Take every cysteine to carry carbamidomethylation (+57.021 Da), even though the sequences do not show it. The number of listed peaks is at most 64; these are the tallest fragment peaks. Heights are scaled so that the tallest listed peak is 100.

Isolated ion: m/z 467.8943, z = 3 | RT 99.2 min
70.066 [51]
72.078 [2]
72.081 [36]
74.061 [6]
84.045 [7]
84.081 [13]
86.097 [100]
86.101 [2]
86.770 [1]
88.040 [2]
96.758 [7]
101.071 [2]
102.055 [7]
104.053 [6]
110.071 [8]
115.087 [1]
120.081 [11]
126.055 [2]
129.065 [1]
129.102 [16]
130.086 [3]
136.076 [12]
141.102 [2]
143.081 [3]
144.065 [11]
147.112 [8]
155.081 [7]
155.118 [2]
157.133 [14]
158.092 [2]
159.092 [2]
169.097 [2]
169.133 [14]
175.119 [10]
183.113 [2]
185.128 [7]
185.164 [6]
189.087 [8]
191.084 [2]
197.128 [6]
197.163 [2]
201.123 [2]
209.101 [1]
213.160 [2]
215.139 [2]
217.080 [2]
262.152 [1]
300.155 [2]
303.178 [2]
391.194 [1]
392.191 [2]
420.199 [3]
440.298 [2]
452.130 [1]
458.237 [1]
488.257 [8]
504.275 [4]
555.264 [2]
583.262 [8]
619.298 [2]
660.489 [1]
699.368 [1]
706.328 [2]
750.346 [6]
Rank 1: HAGPGYLSMANAGR
Confidence in the match: firm, 99%
Chemical formula: C59H92N20O18S; Intensity explained: 50%; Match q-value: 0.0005; Protein match: Peptidyl-prolyl cis-trans isomerase (TRIADDRAFT_37364, B3RS46); Neutral mass: 1400.661 Da
Interpreted peaks: 175.119 = y1; 303.178 = y3; 488.257 = y5; 619.298 = y6; 706.328 = y7; 209.101 = b2; 420.199 = b5; 583.262 = b6; 392.191 = b8^2+; 158.092 = y1-NH3; 555.264 = a6; 101.071 = int AG-CO; 129.065 = int AG; 155.081 = int GP; 183.113 = int LS-H2O; 201.123 = int LS; 70.066 = P immonium; 86.097 = L/I immonium; 104.053 = M immonium; 110.071 = H immonium; 136.076 = Y immonium

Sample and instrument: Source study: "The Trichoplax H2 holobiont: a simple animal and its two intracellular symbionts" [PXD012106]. Taxon: Trichoplax sp. H2. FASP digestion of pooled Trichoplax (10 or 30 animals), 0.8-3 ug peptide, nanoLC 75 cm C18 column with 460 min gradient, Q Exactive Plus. Recorded for this sample: material: whole animals. The peptides result from digestion with trypsin. The method of fragmentation was HCD.